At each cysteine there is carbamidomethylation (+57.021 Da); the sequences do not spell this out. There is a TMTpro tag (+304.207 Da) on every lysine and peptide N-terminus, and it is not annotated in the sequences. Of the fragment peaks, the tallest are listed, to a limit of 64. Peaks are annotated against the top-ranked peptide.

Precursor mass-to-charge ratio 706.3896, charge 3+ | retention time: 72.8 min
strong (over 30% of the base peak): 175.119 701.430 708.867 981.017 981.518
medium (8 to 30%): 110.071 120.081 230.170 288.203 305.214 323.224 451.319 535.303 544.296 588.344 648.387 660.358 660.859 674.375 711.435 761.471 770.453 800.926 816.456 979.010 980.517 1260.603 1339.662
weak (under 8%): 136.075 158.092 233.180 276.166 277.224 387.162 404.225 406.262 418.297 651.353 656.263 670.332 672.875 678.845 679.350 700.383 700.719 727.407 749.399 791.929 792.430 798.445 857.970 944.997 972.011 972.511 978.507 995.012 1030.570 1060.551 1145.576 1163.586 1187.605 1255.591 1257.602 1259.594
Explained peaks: y1 +R = 175.119, y2 +T = 276.166, y3 +Q = 404.225, y5 +AI = 588.344, y6 +L = 701.430, y7 +N[Deamidated] = 816.456, y9²⁺ +RD = 544.296, y12²⁺ +PGD = 678.845, y14²⁺ +LL = 791.929, b1 +T = 406.262, b2 +E = 535.303, b3 +L = 648.387, b4 +L = 761.471, b7 +PGD = 1030.570, b9²⁺ +RD = 651.353, b10²⁺ +N[Deamidated] = 708.867, b12²⁺ +LA = 800.926, y1-NH3 = 158.092, y7-H2O = 798.445, y12-NH3 = 1339.662, y12-NH3²⁺ = 670.332, precursor-H2O³⁺ = 700.383, precursor-NH3³⁺ = 700.719, internal DRD = 387.162, internal PGDRDN[Deamidated] = 656.263, tag ion = 305.214, y12²⁺ 13C = 679.350, y14²⁺ 13C = 792.430
Sequences that fit:
1) TELLPGDRDN[Deamidated]LAIQTR (confident)
Modified residues: deamidation on N10; Chemical formula: C84[13C]7H154N24[15N]2O31; Precursor mass error: +1.0 ppm; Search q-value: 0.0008; Residues whose order the peaks leave open: P5-D7, R8-D9

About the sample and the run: The sample was sourced from Homo sapiens. Proteins were proteolysed with trypsin. For these measurements the instrument was Orbitrap Exploris 480 and fragmentation was done by HCD.